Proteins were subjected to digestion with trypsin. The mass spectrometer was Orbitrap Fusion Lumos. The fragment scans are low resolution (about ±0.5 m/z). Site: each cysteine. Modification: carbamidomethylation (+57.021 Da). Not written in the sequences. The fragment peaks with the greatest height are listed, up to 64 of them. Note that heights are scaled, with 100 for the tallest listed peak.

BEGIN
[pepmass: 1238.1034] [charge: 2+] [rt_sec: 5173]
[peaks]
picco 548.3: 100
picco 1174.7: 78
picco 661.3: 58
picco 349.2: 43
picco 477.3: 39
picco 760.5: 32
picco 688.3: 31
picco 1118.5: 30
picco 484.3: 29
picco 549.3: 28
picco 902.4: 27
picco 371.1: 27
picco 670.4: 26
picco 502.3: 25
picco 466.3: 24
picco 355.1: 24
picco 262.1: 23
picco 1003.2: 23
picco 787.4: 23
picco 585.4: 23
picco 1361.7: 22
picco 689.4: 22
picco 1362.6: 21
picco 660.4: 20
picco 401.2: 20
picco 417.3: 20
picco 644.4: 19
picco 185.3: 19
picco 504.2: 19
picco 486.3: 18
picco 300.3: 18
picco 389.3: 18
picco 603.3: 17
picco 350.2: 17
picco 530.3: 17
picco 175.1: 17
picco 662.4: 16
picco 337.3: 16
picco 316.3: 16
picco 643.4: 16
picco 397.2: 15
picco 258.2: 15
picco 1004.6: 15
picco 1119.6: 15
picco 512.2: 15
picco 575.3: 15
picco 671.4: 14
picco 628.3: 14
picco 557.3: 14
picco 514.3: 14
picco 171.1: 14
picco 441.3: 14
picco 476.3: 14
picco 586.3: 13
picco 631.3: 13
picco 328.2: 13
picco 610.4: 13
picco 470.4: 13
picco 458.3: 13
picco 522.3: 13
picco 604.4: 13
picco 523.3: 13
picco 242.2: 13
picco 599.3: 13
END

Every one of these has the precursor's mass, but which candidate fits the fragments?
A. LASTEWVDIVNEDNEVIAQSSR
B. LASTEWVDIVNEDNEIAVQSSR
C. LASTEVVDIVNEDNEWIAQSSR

A. Looking at matched b and y ions, we get 15 for A, 13 for B and 8 for C.

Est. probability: 0.99
Peak annotations: 175.1 [y1], 262.1 [y2], 349.2 [y3], 355.1 [b4-H2O], 477.3 [y4], 484.3 [b5-H2O], 502.3 [b5], 548.3 [y5], 549.3 [y5 13C], 643.4 [y6-H2O], 660.4 [a6], 661.3 [y6], 662.4 [y6 13C], 670.4 [b6-H2O], 671.4 [b6-H2O 13C], 688.3 [b6], 760.5 [y7], 787.4 [b7], 902.4 [b8], 1118.5 [y10], 1119.6 [y10 13C], 1361.7 [y12], 1362.6 [y12 13C]